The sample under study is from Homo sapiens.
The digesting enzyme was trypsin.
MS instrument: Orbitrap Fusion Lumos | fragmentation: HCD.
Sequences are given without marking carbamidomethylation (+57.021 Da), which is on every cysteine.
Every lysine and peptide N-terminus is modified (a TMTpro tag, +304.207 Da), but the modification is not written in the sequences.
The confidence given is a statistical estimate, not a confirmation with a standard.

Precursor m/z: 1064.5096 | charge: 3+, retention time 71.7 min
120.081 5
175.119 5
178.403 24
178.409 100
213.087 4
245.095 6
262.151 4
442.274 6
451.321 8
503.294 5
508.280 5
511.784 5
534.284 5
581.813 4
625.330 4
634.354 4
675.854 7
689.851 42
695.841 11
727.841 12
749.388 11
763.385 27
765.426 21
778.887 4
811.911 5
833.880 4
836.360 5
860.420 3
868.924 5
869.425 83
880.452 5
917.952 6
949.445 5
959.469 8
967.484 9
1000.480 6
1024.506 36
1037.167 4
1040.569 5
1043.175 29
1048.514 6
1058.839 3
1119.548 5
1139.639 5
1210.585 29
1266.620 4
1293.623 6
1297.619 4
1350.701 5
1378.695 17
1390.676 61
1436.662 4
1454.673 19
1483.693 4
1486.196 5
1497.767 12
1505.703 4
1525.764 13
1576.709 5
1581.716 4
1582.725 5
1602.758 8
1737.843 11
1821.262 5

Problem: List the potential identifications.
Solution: NDRPVEFSEFPDPM(ox)WGSDYVQLSR [very high]

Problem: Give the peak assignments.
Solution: [(120.081, "imm(F)"), (175.119, "y1"), (213.087, "PD internal"), (245.095, "PM(ox) internal"), (262.151, "y2"), (503.294, "y4"), (508.280, "b6++"), (534.284, "b2"), (581.813, "b7++"), (625.330, "b8++"), (689.851, "b9++"), (695.841, "y12-CH4SO++"), (727.841, "y12++"), (763.385, "b10++"), (765.426, "y6"), (811.911, "b11++"), (833.880, "y14++"), (860.420, "b12-H2O++"), (869.425, "b12++"), (880.452, "y7"), (917.952, "b13++"), (967.484, "y8"), (1024.506, "y9"), (1043.175, "precursor-CH4SO+++"), (1058.839, "precursor-NH3+++"), (1210.585, "y10"), (1293.623, "y11-CH4SO"), (1350.701, "a9"), (1378.695, "b9"), (1390.676, "y12-CH4SO"), (1436.662, "y12-H2O"), (1454.673, "y12"), (1497.767, "a10"), (1505.703, "y13-CH4SO"), (1525.764, "b10"), (1602.758, "y14-CH4SO"), (1737.843, "b12")]

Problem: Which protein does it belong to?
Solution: Mitogen-activated protein kinase kinase kinase 4 (MAP3K4, Q9Y6R4), residues 564 to 587.

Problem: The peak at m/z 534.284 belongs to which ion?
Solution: The annotation at m/z 534.284 is b2, which stands for the first 2 residues (ND), charge 1+.

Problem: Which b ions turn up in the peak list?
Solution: b2, b6, b7, b8, b9, b10, b11, b12 and b13.

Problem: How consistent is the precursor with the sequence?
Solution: Error in ppm: +2.5 (calculated m/z 1064.5070).